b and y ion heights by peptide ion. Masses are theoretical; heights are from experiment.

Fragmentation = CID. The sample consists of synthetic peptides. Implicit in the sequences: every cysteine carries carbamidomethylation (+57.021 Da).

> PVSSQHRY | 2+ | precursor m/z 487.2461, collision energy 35
777.364[100] y6
389.186[34] y6^2+
396.709[30] b7^2+
475.241[20] y3
197.128[19] b2
438.720[19] y7^2+
690.332[17] y5
338.182[12] y2
603.300[9] y4
284.160[8] b3
636.310[7] b6
876.432[7] y7
371.193[4] b4
182.081[3] y1
499.251[2] b5
345.670[1] y5^2+
792.411[1] b7

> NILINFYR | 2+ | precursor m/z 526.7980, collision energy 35
825.462[100] y6
712.378[37] y5
228.134[24] b2
599.294[24] y4
341.218[23] b3
454.302[13] b4
338.182[4] y2
413.235[3] y6^2+
485.251[3] y3
469.777[2] y7^2+
568.345[2] b5
715.414[2] b6
878.477[1] b7

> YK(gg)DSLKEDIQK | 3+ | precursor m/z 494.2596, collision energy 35
538.285[100] y9^2+
659.354[48] y10^2+
480.772[29] y8^2+
547.262[24] b8^2+
632.325[23] y5
388.255[19] y3
521.235[15] b3
667.833[14] b10^2+
380.714[13] y6^2+
603.804[11] b9^2+
437.256[10] y7^2+
406.208[9] b2
721.352[9] b5
503.282[8] y4
760.420[6] y6
425.227[4] b6^2+
147.113[3] y1
275.171[3] y2
608.267[3] b4
361.179[2] b5^2+
849.446[2] b6
873.504[1] y7
960.536[1] y8
1075.563[1] y9

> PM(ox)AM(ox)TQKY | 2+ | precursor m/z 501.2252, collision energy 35
692.274[100] b6
757.355[60] y6
310.176[32] y2
463.168[30] b4
245.095[20] b2
820.369[18] b7
182.081[15] y1
316.133[12] b3
539.282[12] y4
564.216[12] b5
379.181[8] y6^2+
410.688[8] b7^2+
438.235[8] y3
686.318[8] y5
904.390[8] y7

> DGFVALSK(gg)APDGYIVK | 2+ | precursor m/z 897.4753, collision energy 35
791.430[100] y7
862.467[87] y8
1191.637[79] y10
1104.605[39] y9
1003.521[31] b9
1304.721[30] y11
579.350[22] y5
1375.758[22] y12
932.484[18] b8
490.230[17] b5
603.314[16] b6
688.383[11] y12^2+
690.346[10] b7
320.124[9] b3
737.917[9] y13^2+
1215.600[8] b11
419.193[6] b4
1548.769[6] b14
1647.838[6] b15
652.864[5] y11^2+
359.265[4] y3
596.322[4] y10^2+
694.377[4] y6
1435.685[4] b13
811.451[3] y14^2+
522.329[2] y4
552.806[2] y9^2+
718.346[2] b13^2+
774.888[2] b14^2+
1100.573[2] b10
1474.826[2] y13
824.422[1] b15^2+

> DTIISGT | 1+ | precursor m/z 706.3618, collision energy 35
443.250[100] b4
530.282[71] b5
587.304[46] b6
330.166[42] b3
377.203[20] y4
490.287[6] y5
217.082[1] b2

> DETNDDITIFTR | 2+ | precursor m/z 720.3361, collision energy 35
423.235[100] y3
637.367[66] y5
598.301[46] y10^2+
1017.437[41] b9
803.305[30] b7
536.319[25] y4
1094.548[18] y9
865.478[16] y7
750.451[15] y6
904.353[15] b8
980.505[15] y8
1195.595[14] y10
690.221[11] b6
276.167[10] y2
575.194[10] b5
1164.505[9] b10
245.077[6] b2
346.124[6] b3
662.823[5] y11^2+
1265.553[5] b11
460.167[3] b4
547.777[2] y9^2+

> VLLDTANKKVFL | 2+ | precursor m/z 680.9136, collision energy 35
574.837[100] y10^2+
615.366[98] b11^2+
542.318[82] b5
1082.657[54] b10
920.556[38] y8
983.588[37] b9
279.170[35] y2
631.379[28] y11^2+
1035.583[28] y9
518.295[24] y9^2+
213.160[19] b2
1148.667[19] y10
441.271[18] b4
460.782[18] y8^2+
819.509[18] y7
748.472[17] y6
506.334[14] y4
492.298[13] b9^2+
634.429[9] y5
855.493[9] b8
326.244[8] b3
613.356[7] b6
378.239[4] y3
727.398[4] b7
374.739[3] y6^2+
410.258[1] y7^2+

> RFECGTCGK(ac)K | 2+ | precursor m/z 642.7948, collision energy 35
1138.477[100] b9
635.318[55] y5
852.370[39] y7
433.219[38] b3
968.371[35] b8
911.350[30] b7
751.319[27] b6
374.240[24] y3
534.270[22] y4
593.250[21] b4
1128.481[17] y9
317.218[16] y2
692.340[13] y6
569.742[9] b9^2+
981.413[9] y8
304.177[5] b2
650.271[4] b5
426.689[3] y7^2+
564.744[3] y9^2+

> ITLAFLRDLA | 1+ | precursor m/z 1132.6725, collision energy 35
930.541[100] b8
815.514[35] b7
1043.625[27] b9
805.457[12] y7
1019.588[9] y9
734.420[8] y6
918.541[8] y8
546.329[7] b5
659.413[6] b6
587.351[4] y5
399.260[3] b4
474.267[3] y4

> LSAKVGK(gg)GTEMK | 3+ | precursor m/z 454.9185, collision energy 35
625.332[100] y11^2+
581.816[64] y10^2+
565.265[54] y5
543.301[11] b10^2+
278.153[9] y2
201.123[8] b2
556.345[6] b6
546.297[5] y9^2+
399.745[3] b7^2+
608.821[3] b11^2+
278.676[2] b6^2+
400.255[2] b4
432.716[2] y7^2+
482.250[2] y8^2+
499.324[2] b5

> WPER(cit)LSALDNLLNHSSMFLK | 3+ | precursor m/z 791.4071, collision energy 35
770.383[100] b6
1057.012[72] b18^2+
963.472[42] y8
712.370[38] y6
595.324[37] y10^2+
1183.574[37] b10
592.291[33] b10^2+
1113.554[30] b19^2+
874.442[22] b15^2+
625.338[21] y5
538.306[19] y4
830.926[19] b14^2+
762.396[17] b13^2+
1076.556[13] y9
766.401[12] y13^2+
983.478[12] b17^2+
849.429[11] y7
1093.567[11] y19^2+
1296.658[11] b11
425.218[10] y7^2+
535.269[10] b9^2+
648.833[10] b11^2+
709.858[10] y12^2+
1409.742[10] b12
1069.531[9] b9
260.197[8] y2
407.265[8] y3
683.351[8] b5
901.977[8] y16^2+
1045.041[8] y18^2+
477.756[7] b8^2+
917.958[6] b16^2+
1523.785[6] b13
482.239[5] y8^2+
705.375[5] b12^2+
313.173[4] y5^2+
269.657[3] y4^2+
284.139[3] b2
356.689[3] y6^2+
413.182[3] b3
538.781[3] y9^2+
954.504[3] b8
980.520[3] y17^2+
1418.710[3] y12
570.267[2] b4
841.420[2] b7

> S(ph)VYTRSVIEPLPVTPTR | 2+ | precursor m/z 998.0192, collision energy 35
914.520[100] y16^2+
864.986[72] y15^2+
880.525[62] y8
783.472[25] y7
1122.652[21] y10
1009.568[20] y9
670.388[19] y6
1115.513[17] b9
1308.752[16] y12
732.930[13] y13^2+
1325.650[10] b11
873.387[7] b7
474.267[6] y4
1221.720[6] y11
986.471[5] b8
1521.771[5] b13
373.219[4] y3
687.286[3] b5
774.318[3] b6
910.963[3] b16^2+
761.389[1] b13^2+
811.913[1] b14^2+
860.440[1] b15^2+
1622.819[1] b14